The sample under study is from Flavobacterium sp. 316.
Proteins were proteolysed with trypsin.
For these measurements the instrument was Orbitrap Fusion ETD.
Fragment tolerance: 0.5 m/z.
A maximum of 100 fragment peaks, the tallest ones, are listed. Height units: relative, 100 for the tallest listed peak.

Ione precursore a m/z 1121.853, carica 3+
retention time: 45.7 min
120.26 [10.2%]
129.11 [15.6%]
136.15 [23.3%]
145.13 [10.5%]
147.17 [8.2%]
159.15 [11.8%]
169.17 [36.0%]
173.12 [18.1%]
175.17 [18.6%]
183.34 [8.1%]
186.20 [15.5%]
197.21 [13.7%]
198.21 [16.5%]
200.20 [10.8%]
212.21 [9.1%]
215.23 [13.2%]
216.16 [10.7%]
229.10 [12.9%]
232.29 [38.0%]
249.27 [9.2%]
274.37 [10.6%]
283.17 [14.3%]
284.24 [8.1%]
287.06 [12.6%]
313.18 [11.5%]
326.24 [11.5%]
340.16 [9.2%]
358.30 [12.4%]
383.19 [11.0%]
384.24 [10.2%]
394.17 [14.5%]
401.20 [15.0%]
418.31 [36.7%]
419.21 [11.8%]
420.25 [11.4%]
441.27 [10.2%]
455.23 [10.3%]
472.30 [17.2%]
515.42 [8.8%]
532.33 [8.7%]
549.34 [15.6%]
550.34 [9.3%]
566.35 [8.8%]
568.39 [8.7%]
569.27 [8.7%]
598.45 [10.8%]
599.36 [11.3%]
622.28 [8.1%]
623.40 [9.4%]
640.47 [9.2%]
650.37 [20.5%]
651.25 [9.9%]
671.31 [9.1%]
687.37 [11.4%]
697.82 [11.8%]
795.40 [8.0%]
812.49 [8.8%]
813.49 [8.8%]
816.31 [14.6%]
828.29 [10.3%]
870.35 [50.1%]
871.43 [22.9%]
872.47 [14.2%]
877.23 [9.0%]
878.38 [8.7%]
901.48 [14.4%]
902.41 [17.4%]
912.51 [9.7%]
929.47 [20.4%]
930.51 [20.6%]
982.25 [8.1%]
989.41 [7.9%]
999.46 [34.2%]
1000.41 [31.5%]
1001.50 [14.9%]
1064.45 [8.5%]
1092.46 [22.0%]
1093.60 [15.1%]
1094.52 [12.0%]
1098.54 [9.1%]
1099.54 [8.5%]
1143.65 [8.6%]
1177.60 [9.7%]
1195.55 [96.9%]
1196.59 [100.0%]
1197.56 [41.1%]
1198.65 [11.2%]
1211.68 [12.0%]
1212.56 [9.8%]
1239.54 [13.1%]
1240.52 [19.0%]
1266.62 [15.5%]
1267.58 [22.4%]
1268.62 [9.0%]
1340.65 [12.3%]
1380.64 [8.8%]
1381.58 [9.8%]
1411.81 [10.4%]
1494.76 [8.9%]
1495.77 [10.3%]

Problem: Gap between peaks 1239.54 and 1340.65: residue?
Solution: The gap amounts to 101.11; the matching residue is threonine (T) at residue mass 101.05.

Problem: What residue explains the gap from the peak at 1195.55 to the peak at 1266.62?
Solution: A gap of 71.07 fits alanine (A), residue mass 71.04.

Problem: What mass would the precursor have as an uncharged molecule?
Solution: M = (m/z − 1.00728) × 3 = 3362.537 Da.

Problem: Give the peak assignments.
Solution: 175.17 -> y1 | 232.29 -> y2 | 418.31 -> y3 | 549.34 -> y4 | 650.37 -> y5 | 870.35 -> y7 | 999.46 -> y8 | 1098.54 -> y9 | 1195.55 -> y10 | 598.45 -> y10^2 | 1266.62 -> y11 | 1380.64 -> y12 | 145.13 -> b2 | 687.37 -> b7 | 816.31 -> b8 | 929.47 -> b9 | 1092.46 -> b10 | 1239.54 -> b11 | 1340.65 -> b12 | 401.20 -> y3-17 | 795.40 -> y6-18 | 1177.60 -> y10-18 | 901.48 -> a9 | 1494.76 -> y13 or b14-18 | 136.15 -> immonium Y | 159.15 -> immonium W | 419.21 -> y3 iso1 | 651.25 -> y5 iso1 | 871.43 -> y7 iso1 | 1093.60 -> b10 iso1

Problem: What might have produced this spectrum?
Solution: GSASNNREIYFTATGQATNNAPVEGYTMWGR
Match confidence: firm, 99%

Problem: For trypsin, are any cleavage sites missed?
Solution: 1 left uncut: after R7.

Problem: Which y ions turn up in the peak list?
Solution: y1, y2, y3, y4, y5, y7, y8, y9, y10, y11 and y12.

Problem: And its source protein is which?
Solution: Lipoprotein (NU08_3932, A0A444VUB9, Flavobacterium anhuiense), residues 303 to 333; the same sequence is also encoded elsewhere (other genes: 2).